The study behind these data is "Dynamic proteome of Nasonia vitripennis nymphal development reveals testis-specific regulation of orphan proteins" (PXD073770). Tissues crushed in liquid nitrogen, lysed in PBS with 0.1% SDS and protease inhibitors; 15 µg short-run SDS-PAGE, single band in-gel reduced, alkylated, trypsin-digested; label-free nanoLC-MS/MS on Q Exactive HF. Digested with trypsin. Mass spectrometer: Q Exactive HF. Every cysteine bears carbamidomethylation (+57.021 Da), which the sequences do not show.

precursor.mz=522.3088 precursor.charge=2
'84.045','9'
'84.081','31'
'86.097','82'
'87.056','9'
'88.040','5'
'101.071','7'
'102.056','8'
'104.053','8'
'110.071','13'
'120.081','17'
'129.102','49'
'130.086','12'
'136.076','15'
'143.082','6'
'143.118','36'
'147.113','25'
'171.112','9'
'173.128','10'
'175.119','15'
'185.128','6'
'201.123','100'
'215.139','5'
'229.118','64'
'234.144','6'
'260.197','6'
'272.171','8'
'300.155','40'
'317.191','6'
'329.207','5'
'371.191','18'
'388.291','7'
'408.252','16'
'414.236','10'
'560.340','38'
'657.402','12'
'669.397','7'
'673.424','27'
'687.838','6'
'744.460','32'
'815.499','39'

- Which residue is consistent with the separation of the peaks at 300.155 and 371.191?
  The residue mass of alanine (A) is 71.037, which matches the gap of 71.036.

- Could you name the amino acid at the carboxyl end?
  Residue: lysine (K).

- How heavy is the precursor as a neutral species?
  Using (m/z − 1.00728) × 2, the mass is 1042.603 Da.

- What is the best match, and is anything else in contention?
  #1 DLAALGDKIK (0.99)

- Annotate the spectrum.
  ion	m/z
imm. K-NH3	84.08
imm. L/I	86.10
a1	88.04
y1-H2O	129.10
y1-NH3	130.09
int. AA	143.08
int. LG-CO	143.12
y1	147.11
int. LG	171.11
int. LA	185.13
a2	201.12
b2	229.12
y2	260.20
b3	300.16
b4	371.19
y3	388.29
y8²⁺	408.25
int. LGDK	414.24
y5	560.34
y6	673.42
y7	744.46
y8	815.50

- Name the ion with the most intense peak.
  The m/z 201.123 peak is a2, meaning the first 2 residues (DL), charge 1+, minus CO.

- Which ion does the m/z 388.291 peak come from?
  Peak at m/z 388.291, assigned y3: the last 3 residues (KIK), charge 1+.

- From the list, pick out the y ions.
  y1, y2, y3, y5, y6, y7 and y8.